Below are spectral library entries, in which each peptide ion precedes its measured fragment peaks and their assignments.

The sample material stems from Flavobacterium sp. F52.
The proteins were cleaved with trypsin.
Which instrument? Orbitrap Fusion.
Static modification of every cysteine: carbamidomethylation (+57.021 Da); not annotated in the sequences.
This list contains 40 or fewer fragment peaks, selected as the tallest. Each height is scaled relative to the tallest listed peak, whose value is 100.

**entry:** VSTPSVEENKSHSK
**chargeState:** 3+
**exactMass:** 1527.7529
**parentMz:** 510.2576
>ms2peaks
315.189,3
350.693,3 y6++
413.202,3 int. PSVE
414.541,5 y11+++
436.240,12
436.552,6
442.219,18
448.223,5 y12+++
448.565,3
471.231,6
497.921,4
499.734,4
504.865,4
513.757,3
529.266,7 y9++
548.263,3
557.271,3
561.256,3
563.773,5 y10-H2O++
572.782,19 y10++
585.325,11
585.834,8
603.298,3
608.279,4
612.301,10 y11-H2O++
621.306,100 y11++
641.310,3
653.851,3
662.829,3 y12-H2O++
663.322,5 y12-NH3++
671.830,23 y12++
672.330,24 y12++ M+1
688.823,8
689.326,8
700.366,8 y6
706.342,5 y13-H2O++
715.347,31 y13++
829.410,6
958.453,5 y8
1144.555,7 y10
Conf.: confident, 99%

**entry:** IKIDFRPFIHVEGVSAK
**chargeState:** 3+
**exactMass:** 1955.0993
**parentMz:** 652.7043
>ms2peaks
235.146,17
263.137,6
413.721,5 y8++
414.227,7
461.275,9 y5
470.293,5 b4
563.828,5
579.821,5
580.330,7
590.315,6 y6
592.319,4 y11++
597.994,4
615.013,31 y16+++
615.343,45 y16+++ M+1
618.342,6
629.366,5
634.361,7 b10++
634.871,8
638.318,5
641.007,4
646.678,8
647.361,5
672.877,8
743.911,16 y13++
744.408,19 y13++ M+1
746.907,5
748.920,4
775.421,10
801.425,16 y14++
818.433,13
827.439,4
838.444,6
838.947,7
846.948,53
847.448,100
857.966,59 y15++
863.472,5
896.487,7 b16-H2O++
896.983,13 b16-NH3++
922.014,9 y16++
Conf.: confident, 99%

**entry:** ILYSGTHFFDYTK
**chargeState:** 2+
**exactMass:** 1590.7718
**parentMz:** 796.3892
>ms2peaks
251.158,13
265.117,16
284.207,15
316.115,19
412.212,16
510.274,16
529.746,18 y8++
583.808,16
584.300,19
601.774,20 y10++
627.284,14
635.334,14 b6
640.337,14
649.339,21
663.862,20
673.312,14 y5
683.306,100 y11++
685.357,14
695.886,14
701.882,14
716.837,13
724.853,16
732.402,15
738.899,16
739.853,40 y12++
739.913,16
740.344,28
765.878,85
766.415,23
774.850,15
780.326,16
781.869,18
787.394,14 p-H2O++
787.884,23 p-NH3++
788.404,54
789.378,41
955.397,16
1067.518,29
1115.503,15 y9
1116.528,21
Conf.: confident, 98%

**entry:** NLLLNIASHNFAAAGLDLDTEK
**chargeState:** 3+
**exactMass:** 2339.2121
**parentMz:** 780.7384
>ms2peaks
228.138,25 b2
341.220,64 b3
446.193,22
454.190,24
503.277,19
558.263,18
568.346,22 b5
605.314,18 y5
605.842,27
619.331,43 b11++
619.846,21
649.331,21
655.354,21
681.425,22 b6
701.370,20
720.339,30 y6
721.850,18
727.359,27
749.330,19
772.367,19
772.872,25
774.464,23
775.072,21 p-NH3+++
782.373,33
782.414,41
794.880,21 y15++
863.429,29
890.445,60 y8
891.937,20
943.960,50 y18++
947.978,19
961.479,33 y9
966.500,22
967.014,19
1000.508,100 y19++
1032.521,38 y10
1057.046,41 y20++
1057.547,75 y20++ M+1
1089.567,25
1103.567,19 y11
Conf.: confident, 99%